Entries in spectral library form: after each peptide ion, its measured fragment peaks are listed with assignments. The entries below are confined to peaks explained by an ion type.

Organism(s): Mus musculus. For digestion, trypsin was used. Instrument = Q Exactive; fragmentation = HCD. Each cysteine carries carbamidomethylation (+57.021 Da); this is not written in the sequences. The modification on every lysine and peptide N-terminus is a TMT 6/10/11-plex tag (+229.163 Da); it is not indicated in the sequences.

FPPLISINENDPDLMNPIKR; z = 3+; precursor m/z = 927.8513
120.081	6	immonium F
175.119	13	y1
183.149	11	int. PL-28
211.144	9	int. PL
213.087	10	int. DP
230.170	100	intact tag
308.197	15	int. PPL
326.171	8	int. PDL
349.244	30	a1
371.761	7	y4^2+
377.239	40	b1
421.282	11	int. PPLI
428.781	5	y5^2+
474.292	4	b2
508.313	6	int. PPLIS
550.845	44	y7^2+
656.434	6	a4
656.884	54	y9^2+
684.428	17	b4
725.488	6	y4-17
742.514	9	y4
797.513	7	b5
856.555	6	y5
884.544	6	b6
987.596	4	y6
1100.686	7	y7
1312.764	15	y9
Certainty: very strong, 99%

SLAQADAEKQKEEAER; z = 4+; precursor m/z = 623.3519
101.071	11	immonium Q
112.087	11	immonium R-17
158.093	12	y1-17
175.119	99	y1
230.170	100	intact tag
317.202	32	b1
375.199	29	y3
402.291	11	a2
430.287	46	b2
492.625	21	y8^3+
501.324	48	b3
504.242	15	y4
559.318	98	y10^3+
619.096	13	precursor-17^4+
619.348	12	precursor-17^4+ isotope
629.382	37	b4
663.052	11	b12^3+
700.423	9	b5
706.067	13	b13^3+
772.755	17	b15^3+
815.447	68	b6
838.471	9	y10^2+
931.503	10	y12^2+
Certainty: very strong, 99%

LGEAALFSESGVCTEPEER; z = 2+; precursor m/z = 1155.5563
120.081	8	immonium F
158.093	7	y1-17
175.119	39	y1
199.108	7	int. EP-28
227.103	11	int. EP
230.170	100	intact tag
304.162	36	y2
315.260	22	a1
343.255	29	b1
400.276	17	b2
501.324	22	a3
513.232	14	y4-17
529.319	58	b3
530.258	47	y4
572.362	10	a4
600.355	40	b4
643.396	9	a5
671.393	52	b5
784.477	27	b6
931.549	14	b7
1163.498	8	y10
1526.643	8	y13
Certainty: very strong, 99%

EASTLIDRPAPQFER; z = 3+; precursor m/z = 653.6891
102.056	10	immonium E
112.088	13	immonium R-17
120.081	17	immonium F
158.093	11	y1-17
175.119	63	y1
226.119	14	y3^2+
230.171	100	intact tag
331.217	8	a1
359.214	16	b1
430.251	11	b2
500.770	36	y8^2+
517.283	11	b3
600.317	12	b4-18
618.330	21	b4
642.361	10	b10^2+
659.316	6	y5-17
676.342	17	y5
713.403	6	b5-18
731.414	22	b5
754.919	9	b12^2+
844.432	31	y7
959.529	14	b7
Certainty: very strong, 99%